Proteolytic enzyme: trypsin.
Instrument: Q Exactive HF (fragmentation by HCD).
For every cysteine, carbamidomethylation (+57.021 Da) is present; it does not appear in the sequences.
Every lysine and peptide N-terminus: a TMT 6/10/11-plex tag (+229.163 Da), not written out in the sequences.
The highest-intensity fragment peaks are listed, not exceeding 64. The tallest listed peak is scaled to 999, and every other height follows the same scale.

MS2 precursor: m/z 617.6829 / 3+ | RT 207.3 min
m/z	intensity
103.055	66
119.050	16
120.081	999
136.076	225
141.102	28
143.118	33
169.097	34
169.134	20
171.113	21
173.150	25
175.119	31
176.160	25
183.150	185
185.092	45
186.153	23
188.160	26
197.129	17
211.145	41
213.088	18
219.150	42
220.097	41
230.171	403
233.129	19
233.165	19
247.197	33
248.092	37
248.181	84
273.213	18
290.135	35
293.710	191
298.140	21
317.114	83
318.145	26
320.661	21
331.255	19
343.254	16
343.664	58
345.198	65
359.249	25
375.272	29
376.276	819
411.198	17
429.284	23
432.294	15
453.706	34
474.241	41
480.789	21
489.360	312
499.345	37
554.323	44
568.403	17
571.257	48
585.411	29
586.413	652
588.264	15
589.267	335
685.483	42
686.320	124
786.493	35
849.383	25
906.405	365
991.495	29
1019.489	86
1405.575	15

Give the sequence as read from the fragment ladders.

The precursor sits at m/z 617.6829 with charge 3+, so the neutral mass is 1850.027 Da.

The y series goes from the C-terminus, and its starting value is water plus a proton (19.018):
y1 376.276: +357.258 = K(+229.16)
y2 489.360: +113.084 = L/I
y3 586.413: +97.053 = P
y4 685.483: +99.070 = V
Going from the last y ion to the whole peptide (MH+): 1165.55 = a gap, not read here

b series | from N-terminus | start H+ (1.007):
b1 345.198: +344.191 = D with the terminal +229.16
b2 474.241: +129.043 = E
b3 589.267: +115.026 = D
b4 686.320: +97.053 = P
b5 849.383: +163.063 = Y
b6 906.405: +57.022 = G
b7 1019.489: +113.084 = L/I

Joining the ladders at b 1019.489 and y 685.483: 147.07 = F

The matched sequence, DEDPYGLFVPLK, has a theoretical mass of 1850.023 Da. Telling L from I takes more than these masses.

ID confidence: 99%
Annotated peaks: 120.081 -> imm. F | 136.076 -> imm. Y | 143.118 -> internal GL-CO | 169.134 -> internal VP-CO | 171.113 -> internal GL | 183.150 -> internal PL-CO | 185.092 -> internal DP-CO | 197.129 -> internal VP | 211.145 -> internal PL | 213.088 -> internal DP | 230.171 -> tag ion | 293.710 -> y3++ | 318.145 -> internal PYG | 345.198 -> b1 | 359.249 -> y1-NH3 | 376.276 -> y1 | 474.241 -> b2 | 489.360 -> y2 | 568.403 -> y3-H2O | 571.257 -> b3-H2O | 586.413 -> y3 | 589.267 -> b3 | 685.483 -> y4 | 686.320 -> b4 | 849.383 -> b5 | 906.405 -> b6 | 991.495 -> a7 | 1019.489 -> b7